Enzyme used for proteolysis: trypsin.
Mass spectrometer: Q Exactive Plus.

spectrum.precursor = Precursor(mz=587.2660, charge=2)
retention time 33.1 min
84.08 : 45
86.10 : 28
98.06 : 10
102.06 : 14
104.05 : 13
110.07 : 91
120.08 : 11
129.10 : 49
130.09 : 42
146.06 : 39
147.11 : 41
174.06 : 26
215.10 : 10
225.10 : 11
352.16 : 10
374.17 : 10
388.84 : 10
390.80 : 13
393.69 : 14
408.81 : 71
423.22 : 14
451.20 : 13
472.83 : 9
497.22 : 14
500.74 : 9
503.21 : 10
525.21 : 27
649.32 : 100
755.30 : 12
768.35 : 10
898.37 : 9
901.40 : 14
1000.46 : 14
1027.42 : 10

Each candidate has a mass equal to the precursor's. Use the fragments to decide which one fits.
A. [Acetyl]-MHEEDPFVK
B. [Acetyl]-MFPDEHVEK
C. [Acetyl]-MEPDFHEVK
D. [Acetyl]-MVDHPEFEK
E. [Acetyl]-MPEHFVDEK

D: [Acetyl]-MVDHPEFEK. Number of matched b and y ions: 5 for A, 6 for B, 5 for C, 12 for D and 6 for E.

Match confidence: almost certain, 99%
Annotation:
147.11 → y1
423.22 → y3
649.32 → y5
393.69 → y6++
901.40 → y7
451.20 → y7++
1000.46 → y8
500.74 → y8++
174.06 → b1
525.21 → b4
898.37 → b7
1027.42 → b8
129.10 → y1-H2O
130.09 → y1-NH3
146.06 → a1
497.22 → a4
215.10 → int VD
352.16 → int VDH
374.17 → int PEF
503.21 → int PEFE
84.08 → K-NH3 immonium
102.06 → E immonium
104.05 → M immonium
110.07 → H immonium
120.08 → F immonium